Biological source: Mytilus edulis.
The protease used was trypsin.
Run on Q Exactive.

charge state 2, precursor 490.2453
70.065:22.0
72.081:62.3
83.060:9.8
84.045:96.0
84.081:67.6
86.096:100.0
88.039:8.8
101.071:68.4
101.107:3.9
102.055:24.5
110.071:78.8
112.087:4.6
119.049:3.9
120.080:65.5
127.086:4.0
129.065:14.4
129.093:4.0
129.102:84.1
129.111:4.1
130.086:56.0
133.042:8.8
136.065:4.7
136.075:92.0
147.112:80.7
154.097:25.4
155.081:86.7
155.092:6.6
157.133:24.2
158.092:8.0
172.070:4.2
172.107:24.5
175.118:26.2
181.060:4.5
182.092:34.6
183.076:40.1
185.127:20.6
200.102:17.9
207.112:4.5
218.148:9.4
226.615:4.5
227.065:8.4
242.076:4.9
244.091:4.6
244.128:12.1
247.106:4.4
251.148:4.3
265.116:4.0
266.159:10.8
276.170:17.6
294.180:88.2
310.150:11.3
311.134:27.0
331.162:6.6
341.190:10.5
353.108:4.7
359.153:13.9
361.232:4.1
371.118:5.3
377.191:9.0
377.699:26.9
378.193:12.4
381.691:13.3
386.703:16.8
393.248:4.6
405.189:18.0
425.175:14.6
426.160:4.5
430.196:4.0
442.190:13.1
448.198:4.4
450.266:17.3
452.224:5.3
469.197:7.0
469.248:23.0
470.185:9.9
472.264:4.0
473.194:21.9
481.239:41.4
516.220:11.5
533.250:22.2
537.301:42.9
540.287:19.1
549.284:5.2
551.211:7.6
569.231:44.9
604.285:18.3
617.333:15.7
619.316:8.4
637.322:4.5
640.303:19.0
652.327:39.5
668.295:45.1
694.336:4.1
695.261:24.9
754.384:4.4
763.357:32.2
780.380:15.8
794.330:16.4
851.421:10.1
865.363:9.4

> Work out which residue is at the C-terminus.
Lysine (K)

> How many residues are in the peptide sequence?
It has 9 residues.

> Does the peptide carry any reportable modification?
No reportable modification.

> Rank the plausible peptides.
QAQDSGVFK
Confidence in the match: 0.99

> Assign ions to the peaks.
{"72.081": "immonium V", "84.045": "immonium Q-NH3", "84.081": "immonium K-NH3", "88.039": "immonium D", "101.071": "a1", "101.107": "immonium K", "120.080": "immonium F", "129.102": "y1-H2O", "130.086": "y1-NH3", "147.112": "y1", "172.107": "a2", "182.092": "b2-H2O", "183.076": "b2-NH3", "200.102": "b2", "244.091": "int QD", "244.128": "int SGV", "276.170": "y2-H2O", "294.180": "y2", "310.150": "b3-H2O", "311.134": "b3-NH3", "359.153": "int DSGV", "381.691": "y7-H2O++", "393.248": "y3", "425.175": "b4-H2O", "426.160": "b4-NH3", "450.266": "y4", "481.239": "parent-H2O++", "537.301": "y5", "569.231": "b6-H2O", "652.327": "y6", "668.295": "b7-H2O", "763.357": "y7-NH3", "780.380": "y7", "851.421": "y8"}

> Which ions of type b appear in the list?
b2.

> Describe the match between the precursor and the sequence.
Referenced to the computed m/z of 490.2458, the error is -1.0 ppm.